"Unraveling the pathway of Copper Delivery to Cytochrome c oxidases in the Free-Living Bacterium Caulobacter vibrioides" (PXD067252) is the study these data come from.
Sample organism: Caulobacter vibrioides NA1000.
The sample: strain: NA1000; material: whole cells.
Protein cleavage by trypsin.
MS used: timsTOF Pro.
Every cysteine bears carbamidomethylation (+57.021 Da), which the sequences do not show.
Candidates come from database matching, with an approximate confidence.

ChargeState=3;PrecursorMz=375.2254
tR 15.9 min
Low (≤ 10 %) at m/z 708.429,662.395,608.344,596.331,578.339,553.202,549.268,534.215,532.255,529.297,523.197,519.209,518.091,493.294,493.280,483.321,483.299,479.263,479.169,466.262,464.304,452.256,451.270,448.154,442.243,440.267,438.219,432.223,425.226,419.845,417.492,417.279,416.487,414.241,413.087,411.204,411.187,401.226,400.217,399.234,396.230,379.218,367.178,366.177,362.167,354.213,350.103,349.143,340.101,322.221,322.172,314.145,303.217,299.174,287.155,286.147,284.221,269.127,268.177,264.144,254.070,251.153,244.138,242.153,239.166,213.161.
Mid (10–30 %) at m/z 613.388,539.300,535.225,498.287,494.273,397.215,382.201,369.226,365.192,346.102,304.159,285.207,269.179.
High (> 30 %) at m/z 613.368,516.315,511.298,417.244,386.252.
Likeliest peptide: KREPPVLER (confidence 99%)
PTMs: none | Mass error: +3.0 ppm | Explained intensity: 52% | Bond coverage: 7 of 8 | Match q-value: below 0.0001 | Stretches of unproven order: E8-R9
Matched peaks:
y2+ 304.159
y3+ 417.244
y4+ 516.315
y5+ 613.368
y8++ 498.287
b2+ 285.207
b3+ 414.241
b4+ 511.298
b5+ 608.344
b6++ 354.213
y2-H2O+ 286.147
y3-H2O+ 399.234
y3-NH3+ 400.217
y5-NH3+ 596.331
b2-NH3+ 268.177
b3-H2O+ 396.230
b3-NH3+ 397.215
b4-H2O+ 493.294
b4-NH3+ 494.273
a3+ 386.252
precursor-H2O+++ 369.226
internal VL 213.161